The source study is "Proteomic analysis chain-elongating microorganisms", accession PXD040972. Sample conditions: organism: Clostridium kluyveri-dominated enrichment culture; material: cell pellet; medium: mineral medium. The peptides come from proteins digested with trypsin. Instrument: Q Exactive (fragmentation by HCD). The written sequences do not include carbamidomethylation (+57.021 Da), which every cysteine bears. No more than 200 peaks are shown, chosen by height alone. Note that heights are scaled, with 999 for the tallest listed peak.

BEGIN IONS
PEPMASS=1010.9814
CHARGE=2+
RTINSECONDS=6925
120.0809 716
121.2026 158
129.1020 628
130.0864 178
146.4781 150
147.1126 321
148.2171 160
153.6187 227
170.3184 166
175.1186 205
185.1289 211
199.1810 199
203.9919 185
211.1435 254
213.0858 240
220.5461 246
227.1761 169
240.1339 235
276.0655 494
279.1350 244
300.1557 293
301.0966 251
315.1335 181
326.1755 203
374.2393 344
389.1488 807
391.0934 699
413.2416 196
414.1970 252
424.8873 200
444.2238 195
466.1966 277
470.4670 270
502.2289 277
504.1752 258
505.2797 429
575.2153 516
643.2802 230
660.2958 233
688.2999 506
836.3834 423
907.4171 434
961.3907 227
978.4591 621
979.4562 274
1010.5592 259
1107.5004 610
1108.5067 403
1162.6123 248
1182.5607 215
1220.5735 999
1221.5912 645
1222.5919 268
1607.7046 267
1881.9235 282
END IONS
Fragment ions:
y11	1220.5735
internal-CDL	389.1488
internal-DCD	391.0934
y1-H2O	129.1020
y9	978.4591
y10	1107.5004
b5	575.2153
b6	688.2999
y8	907.4171
y4	505.2797
y7	836.3834
y10 13C	1108.5067
y3	374.2393
y1	147.1126
b3	300.1557
y9 13C	979.4562
internal-DCDL	504.1752
b2	185.1289
y1-NH3	130.0864
Likeliest peptide: LADCDLIIEAASEDMNIK
Conf.: confident, 99%
Elemental formula: C84H141N21O32S2
Monoisotopic mass: 2019.9493 Da
Intensity explained: 49%
Residues whose order the peaks leave open: L1-A2, C4-D5, S12-D14, N16-I17